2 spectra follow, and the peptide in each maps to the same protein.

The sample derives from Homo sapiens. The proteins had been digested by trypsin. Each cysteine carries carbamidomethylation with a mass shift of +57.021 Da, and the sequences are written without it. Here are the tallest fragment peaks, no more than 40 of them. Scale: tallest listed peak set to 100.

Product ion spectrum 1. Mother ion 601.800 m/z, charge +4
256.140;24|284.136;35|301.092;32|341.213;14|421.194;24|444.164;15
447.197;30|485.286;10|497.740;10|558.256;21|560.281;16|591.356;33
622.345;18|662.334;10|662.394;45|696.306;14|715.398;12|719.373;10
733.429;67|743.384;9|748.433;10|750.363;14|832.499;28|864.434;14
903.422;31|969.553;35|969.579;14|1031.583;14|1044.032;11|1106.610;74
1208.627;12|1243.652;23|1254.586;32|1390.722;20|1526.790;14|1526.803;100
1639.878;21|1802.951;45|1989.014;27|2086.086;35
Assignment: ASCPWYLPWHHHVAAGFVLR
Confidence: 99%
Peak labels: {"internal PW": 284.136, "b3-H2O": 301.092, "internal PWH": 421.194, "internal CPW": 444.164, "internal PWY": 447.197, "y9++": 485.286, "internal PWHH": 558.256, "internal PWYL": 560.281, "y5": 591.356, "y11++": 622.345, "y6": 662.394, "y7": 733.429, "y8": 832.499, "y9": 969.553, "y10": 1106.610, "y11": 1243.652, "y13": 1526.803, "y14": 1639.878, "y15": 1802.951, "y16": 1989.014, "y17": 2086.086}

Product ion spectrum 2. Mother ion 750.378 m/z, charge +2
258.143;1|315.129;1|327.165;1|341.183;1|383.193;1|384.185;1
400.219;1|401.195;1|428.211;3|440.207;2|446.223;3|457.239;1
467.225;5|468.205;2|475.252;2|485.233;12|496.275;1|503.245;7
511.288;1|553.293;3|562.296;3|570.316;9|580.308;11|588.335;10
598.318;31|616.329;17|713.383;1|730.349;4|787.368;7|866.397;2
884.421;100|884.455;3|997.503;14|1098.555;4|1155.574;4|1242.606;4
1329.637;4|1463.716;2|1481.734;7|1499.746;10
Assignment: GLSSGTLPGPGNEASR
Confidence: 99%
Peak labels: {"b3": 258.143, "internal NEA": 315.129, "b4-H2O": 327.165, "b5-H2O": 384.185, "a6": 475.252, "b6-H2O": 485.233, "b6": 503.245, "a7": 588.335, "b7-H2O": 598.318, "b7": 616.329, "b8": 713.383, "y7": 730.349, "y8": 787.368, "y9": 884.421, "y10": 997.503, "y11": 1098.555, "y12": 1155.574, "y13": 1242.606, "y14": 1329.637, "precursor": 1499.746}

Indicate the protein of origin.
Gastric inhibitory polypeptide receptor (GIPR, P48546).

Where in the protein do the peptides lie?
ASCPWYLPWHHHVAAGFVLR (82-101), GLSSGTLPGPGNEASR (445-460).

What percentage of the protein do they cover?
Together they cover 36 out of 466 residues (8%).